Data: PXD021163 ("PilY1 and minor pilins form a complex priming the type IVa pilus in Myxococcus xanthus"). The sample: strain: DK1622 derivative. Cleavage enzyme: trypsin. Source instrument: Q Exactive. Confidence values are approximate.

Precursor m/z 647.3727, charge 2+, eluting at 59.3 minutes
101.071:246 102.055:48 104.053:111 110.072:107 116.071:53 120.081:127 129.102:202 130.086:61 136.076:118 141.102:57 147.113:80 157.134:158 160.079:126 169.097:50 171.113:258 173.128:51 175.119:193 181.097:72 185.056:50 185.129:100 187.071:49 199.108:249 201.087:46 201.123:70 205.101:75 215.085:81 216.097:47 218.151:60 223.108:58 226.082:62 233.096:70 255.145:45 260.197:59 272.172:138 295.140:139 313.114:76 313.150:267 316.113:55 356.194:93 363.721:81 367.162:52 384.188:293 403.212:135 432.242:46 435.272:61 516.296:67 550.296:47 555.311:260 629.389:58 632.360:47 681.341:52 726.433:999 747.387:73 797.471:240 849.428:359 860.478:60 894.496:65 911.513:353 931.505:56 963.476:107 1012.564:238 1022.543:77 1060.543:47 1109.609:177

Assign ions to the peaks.
175.119 (y1+ +R) | 272.172 (y2+ +P) | 403.212 (y3+ +M) | 516.296 (y4+ +I) | 726.433 (y6+ +PL) | 363.721 (y6++) | 797.471 (y7+ +A) | 911.513 (y8+ +N) | 1012.564 (y9+ +T) | 1109.609 (y10+ +P) | 555.311 (y10++) | 185.129 (b2+ +LA) | 255.145 (y2-NH3+) | 550.296 (b6-H2O+) | 157.134 (a2+) | 141.102 (int(AP-CO)) | 169.097 (int(AP)) | 171.113 (int(PT-CO)) | 181.097 (int(PT-H2O)) | 199.108 (int(PT)) | 216.097 (int(TN)) | 295.140 (int(PTN-H2O)) | 313.150 (int(PTN)) | 384.188 (int(APTN)) | 104.053 (imm M)

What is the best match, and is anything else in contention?
LAPTNAPLIMPR
Reliability: 0.99